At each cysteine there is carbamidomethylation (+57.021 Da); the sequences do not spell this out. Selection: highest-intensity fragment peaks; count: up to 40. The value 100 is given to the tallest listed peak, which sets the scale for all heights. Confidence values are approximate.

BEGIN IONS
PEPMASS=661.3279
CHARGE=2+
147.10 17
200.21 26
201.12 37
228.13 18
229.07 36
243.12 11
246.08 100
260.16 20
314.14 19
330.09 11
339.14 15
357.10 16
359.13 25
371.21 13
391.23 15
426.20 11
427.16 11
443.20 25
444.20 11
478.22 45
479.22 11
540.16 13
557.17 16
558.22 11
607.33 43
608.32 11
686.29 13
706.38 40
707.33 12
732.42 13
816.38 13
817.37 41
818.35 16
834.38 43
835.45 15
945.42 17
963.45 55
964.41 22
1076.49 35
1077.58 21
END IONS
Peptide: MNLEQVESMIK (99%)
Modified residues: none; Chemical formula: C55H96N14O19S2; Theoretical neutral mass: 1320.6418 Da; Precursor mass error: -0.4 ppm; Bond coverage: 9 of 10
Interpreted peaks: y1 at 147.10, b2-H2O at 228.13, b2-NH3 at 229.07, y2-NH3 at 243.12, b2 at 246.08, y2 at 260.16, b3 at 359.13, y3 at 391.23, y4 at 478.22, y4 13C at 479.22, y5 at 607.33, y5 13C at 608.32, y6 at 706.38, y6 13C at 707.33, y7-H2O or a7 at 816.38, y7-NH3 at 817.37, y7-NH3 13C at 818.35, y7 at 834.38, y7 13C at 835.45, y8-H2O at 945.42, y8 at 963.45, y8 13C at 964.41, y9 at 1076.49, y9 13C at 1077.58

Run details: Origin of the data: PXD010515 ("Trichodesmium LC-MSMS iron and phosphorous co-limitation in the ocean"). The sample material stems from Trichodesmium erythraeum IMS101. The sample: strain: IMS101. Digestion enzyme: trypsin. Data acquired on Orbitrap Fusion. Fragments were measured at unit resolution, so match them within 0.5 m/z.